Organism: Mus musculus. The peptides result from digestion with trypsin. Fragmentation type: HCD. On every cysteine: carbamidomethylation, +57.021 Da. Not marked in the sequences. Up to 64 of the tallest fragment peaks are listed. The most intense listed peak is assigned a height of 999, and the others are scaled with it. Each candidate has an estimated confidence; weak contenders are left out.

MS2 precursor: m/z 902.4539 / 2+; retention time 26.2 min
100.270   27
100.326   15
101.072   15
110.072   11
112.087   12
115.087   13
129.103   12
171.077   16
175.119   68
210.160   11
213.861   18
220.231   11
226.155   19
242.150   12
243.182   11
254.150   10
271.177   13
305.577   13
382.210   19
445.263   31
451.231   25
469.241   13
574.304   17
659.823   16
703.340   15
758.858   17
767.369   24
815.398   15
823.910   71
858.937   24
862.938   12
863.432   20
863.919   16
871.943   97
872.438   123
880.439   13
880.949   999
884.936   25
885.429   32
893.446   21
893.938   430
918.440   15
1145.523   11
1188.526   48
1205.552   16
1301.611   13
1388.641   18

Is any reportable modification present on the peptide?
Yes. Reportable: citrullination on R1.

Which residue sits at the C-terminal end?
Arginine, written R.

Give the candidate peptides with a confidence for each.
R[Deamidated]LQSIGTENTEENRR
Conf.: fairly high

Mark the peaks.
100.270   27 [?]
100.326   15 [?]
101.072   15 [imm(Q)]
110.072   11 [?]
112.087   12 [imm(R-NH3)]
115.087   13 [?]
129.103   12 [?]
171.077   16 [?]
175.119   68 [y1]
210.160   11 [?]
213.861   18 [?]
220.231   11 [?]
226.155   19 [?]
242.150   12 [?]
243.182   11 [a2]
254.150   10 [b2-NH3]
271.177   13 [b2]
305.577   13 [?]
382.210   19 [b3-NH3]
445.263   31 [y3]
451.231   25 [?]
469.241   13 [b4-NH3]
574.304   17 [y4]
659.823   16 [y11^2+]
703.340   15 [?]
758.858   17 [y13-NH3^2+]
767.369   24 [y13^2+]
815.398   15 [b14^2+]
823.910   71 [y14^2+]
858.937   24 [?]
862.938   12 [?]
863.432   20 [?]
863.919   16 [?]
871.943   97 [?]
872.438   123 [?]
880.439   13 [?]
880.949   999 [?]
884.936   25 [?]
885.429   32 [?]
893.446   21 [parent-H2O^2+]
893.938   430 [parent-NH3^2+]
918.440   15 [y7]
1145.523   11 [?]
1188.526   48 [y10-NH3]
1205.552   16 [y10]
1301.611   13 [y11-NH3]
1388.641   18 [y12-NH3]

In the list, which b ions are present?
b2 and b14.

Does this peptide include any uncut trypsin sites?
After R14; 1 in total.